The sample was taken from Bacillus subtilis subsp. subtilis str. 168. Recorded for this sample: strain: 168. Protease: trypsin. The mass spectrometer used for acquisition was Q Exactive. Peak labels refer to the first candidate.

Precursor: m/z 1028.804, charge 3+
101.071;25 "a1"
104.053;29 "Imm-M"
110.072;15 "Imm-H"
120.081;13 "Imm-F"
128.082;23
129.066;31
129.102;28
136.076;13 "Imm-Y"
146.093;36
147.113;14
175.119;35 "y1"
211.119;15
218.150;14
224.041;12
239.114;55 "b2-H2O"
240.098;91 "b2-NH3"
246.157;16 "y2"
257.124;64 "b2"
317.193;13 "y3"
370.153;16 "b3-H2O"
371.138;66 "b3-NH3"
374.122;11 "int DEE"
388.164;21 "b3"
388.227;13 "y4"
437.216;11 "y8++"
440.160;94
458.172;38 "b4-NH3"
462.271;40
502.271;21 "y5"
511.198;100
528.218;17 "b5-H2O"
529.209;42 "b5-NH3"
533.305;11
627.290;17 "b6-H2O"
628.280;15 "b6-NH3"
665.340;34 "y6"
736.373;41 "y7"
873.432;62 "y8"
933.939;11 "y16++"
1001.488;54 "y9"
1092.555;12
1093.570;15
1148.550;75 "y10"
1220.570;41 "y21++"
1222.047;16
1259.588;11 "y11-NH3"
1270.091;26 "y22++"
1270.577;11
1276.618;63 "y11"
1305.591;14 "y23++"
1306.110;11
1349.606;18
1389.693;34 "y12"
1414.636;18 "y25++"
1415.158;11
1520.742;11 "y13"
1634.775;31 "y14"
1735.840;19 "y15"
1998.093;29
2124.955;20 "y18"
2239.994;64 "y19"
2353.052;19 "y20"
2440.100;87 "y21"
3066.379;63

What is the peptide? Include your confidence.
QQMSAVSLDEEMTNMIQFQHAYNAAAR [high]

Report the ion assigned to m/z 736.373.
Ion: y7. m/z: 736.373. Corresponds to the last 7 residues (AYNAAAR), charge 1+.

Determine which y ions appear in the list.
y1, y2, y3, y4, y5, y6, y7, y8, y9, y10, y11, y12, y13, y14, y15, y16, y18, y19, y20, y21, y22, y23 and y25.

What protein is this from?
Flagellar hook-associated protein 1 (flgK, P39810), residues 460 to 486.